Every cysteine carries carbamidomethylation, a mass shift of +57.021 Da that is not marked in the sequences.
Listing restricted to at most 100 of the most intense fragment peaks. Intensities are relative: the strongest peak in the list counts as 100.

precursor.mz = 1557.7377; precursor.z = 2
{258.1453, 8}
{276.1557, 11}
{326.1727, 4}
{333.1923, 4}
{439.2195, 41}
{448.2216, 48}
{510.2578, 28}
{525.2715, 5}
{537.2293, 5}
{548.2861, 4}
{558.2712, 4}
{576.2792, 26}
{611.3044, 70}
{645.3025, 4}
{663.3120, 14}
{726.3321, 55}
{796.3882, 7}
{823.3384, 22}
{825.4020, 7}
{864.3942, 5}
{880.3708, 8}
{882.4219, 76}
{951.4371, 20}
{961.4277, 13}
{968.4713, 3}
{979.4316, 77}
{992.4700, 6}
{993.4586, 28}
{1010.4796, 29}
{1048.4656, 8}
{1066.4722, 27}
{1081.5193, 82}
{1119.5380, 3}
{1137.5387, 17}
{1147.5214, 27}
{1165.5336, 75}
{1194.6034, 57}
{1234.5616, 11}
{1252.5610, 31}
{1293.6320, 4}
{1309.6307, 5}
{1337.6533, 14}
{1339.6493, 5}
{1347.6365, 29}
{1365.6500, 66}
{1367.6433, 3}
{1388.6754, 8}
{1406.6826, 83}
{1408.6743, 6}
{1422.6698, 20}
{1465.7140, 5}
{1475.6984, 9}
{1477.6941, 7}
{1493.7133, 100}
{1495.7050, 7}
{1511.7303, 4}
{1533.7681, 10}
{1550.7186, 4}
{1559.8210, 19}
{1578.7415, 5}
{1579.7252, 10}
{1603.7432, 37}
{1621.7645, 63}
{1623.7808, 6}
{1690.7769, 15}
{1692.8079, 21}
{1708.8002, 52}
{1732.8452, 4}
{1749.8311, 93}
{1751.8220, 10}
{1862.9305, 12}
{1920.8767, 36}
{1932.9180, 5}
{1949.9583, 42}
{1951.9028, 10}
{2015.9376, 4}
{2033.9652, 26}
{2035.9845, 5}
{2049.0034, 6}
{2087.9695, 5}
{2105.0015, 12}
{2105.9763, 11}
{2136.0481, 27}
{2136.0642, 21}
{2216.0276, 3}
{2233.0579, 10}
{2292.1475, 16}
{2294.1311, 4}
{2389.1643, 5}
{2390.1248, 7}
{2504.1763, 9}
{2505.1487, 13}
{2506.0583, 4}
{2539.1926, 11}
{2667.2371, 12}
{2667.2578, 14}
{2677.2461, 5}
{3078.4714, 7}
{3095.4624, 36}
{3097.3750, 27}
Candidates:
1) KGFDGASCGVSVSIGAQSPDIAQGVDTAYEK, 0.99
PTMs: only the fixed ones
Chemical formula: C132H208N36O49S
Matched intensity: 86%
From protein: S-adenosylmethionine synthase (metK, A0ABY3ZBU8)
Order taken from the database: K1-F3, G5-A6, E30-K31
Matched peaks: y2-H2O = 258.1453, y2 = 276.1557, internal PDI = 326.1727, b3 = 333.1923, y3 = 439.2195, b4 = 448.2216, y4 = 510.2578, internal PDIAQ = 525.2715, a6 = 548.2861, b6-H2O = 558.2712, b6 = 576.2792, y5 = 611.3044, b7-H2O = 645.3025, b7 = 663.3120, y6 = 726.3321, b8 = 823.3384, y7 = 825.4020, b9 = 880.3708, y8 = 882.4219, a10 = 951.4371, b10-H2O = 961.4277, b10 = 979.4316, y9-H2O = 992.4700, y9-NH3 = 993.4586, y9 = 1010.4796, b11 = 1066.4722, y10 = 1081.5193, a12 = 1137.5387, b12-H2O = 1147.5214, b12 = 1165.5336, y11 = 1194.6034, b13-H2O = 1234.5616, b13 = 1252.5610, y12 = 1309.6307, a14 = 1337.6533, b14-H2O = 1347.6365, b14 = 1365.6500, y13-H2O = 1388.6754, y13 = 1406.6826, b15 = 1422.6698, a16 = 1465.7140, b16-H2O = 1475.6984, b16 = 1493.7133, b17-H2O = 1603.7432, b17 = 1621.7645, b18-H2O = 1690.7769, y16 = 1692.8079, b18 = 1708.8002, y17 = 1749.8311, y18 = 1862.9305, b20 = 1920.8767, y19-NH3 = 1932.9180, y19 = 1949.9583, b21-H2O = 2015.9376, b21 = 2033.9652, y20 = 2049.0034, b22-NH3 = 2087.9695, b22 = 2105.0015, y21 = 2136.0481, b23-NH3 = 2216.0276, b23 = 2233.0579, y23 = 2292.1475, b25 = 2389.1643, b26 = 2504.1763, y25 = 2539.1926, y27 = 2667.2578

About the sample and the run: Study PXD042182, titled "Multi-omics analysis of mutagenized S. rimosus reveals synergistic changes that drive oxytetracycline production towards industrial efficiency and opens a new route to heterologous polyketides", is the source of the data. The sample derives from Streptomyces rimosus subsp. rimosus. Peptides were generated by digestion with trypsin. Measured on Q Exactive HF. Fragment peaks have been charge-reduced to 1+ wherever their charge could be determined.